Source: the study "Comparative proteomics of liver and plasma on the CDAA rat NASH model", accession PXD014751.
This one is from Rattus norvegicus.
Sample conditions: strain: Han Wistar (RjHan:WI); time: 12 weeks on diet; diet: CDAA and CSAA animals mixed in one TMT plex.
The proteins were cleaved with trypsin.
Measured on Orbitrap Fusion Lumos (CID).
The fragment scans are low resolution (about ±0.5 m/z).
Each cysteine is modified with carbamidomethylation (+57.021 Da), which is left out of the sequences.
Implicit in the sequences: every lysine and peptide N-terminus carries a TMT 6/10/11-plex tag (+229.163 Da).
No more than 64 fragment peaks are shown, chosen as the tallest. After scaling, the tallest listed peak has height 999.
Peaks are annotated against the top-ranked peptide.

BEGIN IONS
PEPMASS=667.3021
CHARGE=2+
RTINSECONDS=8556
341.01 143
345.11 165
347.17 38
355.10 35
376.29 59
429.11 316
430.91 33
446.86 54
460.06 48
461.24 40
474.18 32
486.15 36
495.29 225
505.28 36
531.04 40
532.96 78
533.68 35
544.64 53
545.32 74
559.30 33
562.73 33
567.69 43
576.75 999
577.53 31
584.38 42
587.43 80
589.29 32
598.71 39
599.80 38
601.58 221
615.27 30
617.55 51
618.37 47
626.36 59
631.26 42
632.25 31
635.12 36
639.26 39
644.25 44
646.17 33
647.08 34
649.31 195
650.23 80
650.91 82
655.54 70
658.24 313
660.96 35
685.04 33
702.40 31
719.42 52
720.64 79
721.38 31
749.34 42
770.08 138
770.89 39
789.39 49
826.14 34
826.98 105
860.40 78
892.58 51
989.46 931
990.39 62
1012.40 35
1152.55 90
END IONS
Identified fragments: 345.11 is y2; 545.32 is y4; 587.43 is b3; 702.40 is b4; 789.39 is b5; 989.46 is b7; 1152.55 is b8; 559.30 is a3; 658.24 is p-H2O++; 990.39 is b7 isotope
Best candidate: EDIDSAEYY
Confidence: 99%
Modified residues: only the fixed ones; Molecular formula: C56[13C]4H85N10[15N]O23; Calculated mass: 1332.5924 Da; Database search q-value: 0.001; Neutral mass: 1332.590 Da